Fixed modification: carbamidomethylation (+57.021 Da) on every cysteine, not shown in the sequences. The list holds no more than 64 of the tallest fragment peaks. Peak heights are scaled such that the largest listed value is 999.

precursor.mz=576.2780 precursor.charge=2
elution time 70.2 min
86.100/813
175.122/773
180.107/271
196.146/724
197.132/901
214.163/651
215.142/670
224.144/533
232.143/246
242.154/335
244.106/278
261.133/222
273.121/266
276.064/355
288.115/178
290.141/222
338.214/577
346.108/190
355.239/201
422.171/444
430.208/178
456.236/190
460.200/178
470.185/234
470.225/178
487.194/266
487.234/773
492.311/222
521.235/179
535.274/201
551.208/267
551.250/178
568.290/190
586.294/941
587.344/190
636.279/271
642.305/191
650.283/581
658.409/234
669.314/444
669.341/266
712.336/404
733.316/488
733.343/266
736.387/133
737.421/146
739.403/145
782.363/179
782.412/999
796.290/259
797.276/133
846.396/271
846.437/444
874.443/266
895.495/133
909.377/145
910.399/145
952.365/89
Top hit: QLLM(ox)VGGM(ox)DR, highly likely, 90%
Modifications: oxidation on M4 and oxidation on M8
Theoretical neutral mass: 1150.5475 Da
Cleavages seen: 3 of 9
Protein match: Aspartate--tRNA(Asp/Asn) ligase (aspS, P56459)
Residues: 199-208
Species: Helicobacter pylori
Neutral mass: 1150.541 Da
Order not shown by the fragments: Q1-L2, L3-M4, V5-M8, D9-R10
Interpreted peaks: [(290.141, "y2"), (650.283, "y6"), (733.316, "y7-64"), (910.399, "y8")]

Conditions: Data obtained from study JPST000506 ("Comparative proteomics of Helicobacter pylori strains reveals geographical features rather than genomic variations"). The digestion used trypsin.